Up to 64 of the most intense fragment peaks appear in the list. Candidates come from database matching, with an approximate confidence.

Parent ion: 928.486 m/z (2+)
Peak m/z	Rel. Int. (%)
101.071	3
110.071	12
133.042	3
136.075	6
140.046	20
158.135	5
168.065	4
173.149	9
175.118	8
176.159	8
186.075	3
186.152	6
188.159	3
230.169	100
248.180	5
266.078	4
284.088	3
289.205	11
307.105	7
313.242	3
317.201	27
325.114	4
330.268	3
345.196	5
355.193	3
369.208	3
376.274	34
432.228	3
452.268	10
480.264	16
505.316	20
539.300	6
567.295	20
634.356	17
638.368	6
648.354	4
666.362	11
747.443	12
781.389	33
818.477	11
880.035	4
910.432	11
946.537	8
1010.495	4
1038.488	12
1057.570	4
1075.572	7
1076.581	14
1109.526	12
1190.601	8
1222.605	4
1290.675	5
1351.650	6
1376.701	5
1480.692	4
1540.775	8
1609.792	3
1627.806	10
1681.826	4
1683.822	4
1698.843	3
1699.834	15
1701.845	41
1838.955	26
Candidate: [+229.1629]-SYSVDEQALEEK[+229.1629], probability 99%
Share of listed intensity explained: 62%
Bond coverage: 11 of 11
Peak assignments: y1 at 376.274, y2 at 505.316, y3 at 634.356, y4 at 747.443, y5 at 818.477, y6 at 946.537, y7 at 1075.572, y8 at 1190.601, y10 at 1376.701, b1 at 317.201, b2 at 480.264, b3 at 567.295, b4 at 666.362, b5 at 781.389, b6 at 910.432, b7 at 1038.488, b8 at 1109.526, b9 at 1222.605, b10 at 1351.650, b11 at 1480.692, y7-H2O at 1057.570, b4-H2O at 648.354, a1 at 289.205, a2 at 452.268, a3 at 539.300, a4 at 638.368, a7 at 1010.495, Imm-Q at 101.071, Imm-Y at 136.075, whole tag at 230.169

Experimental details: The sample was obtained from Nematostella vectensis. The sample: material: decellularized mesoglea (extracellular matrix). Proteins were cut into peptides with trypsin. Tandem mass spectra were obtained on Q Exactive.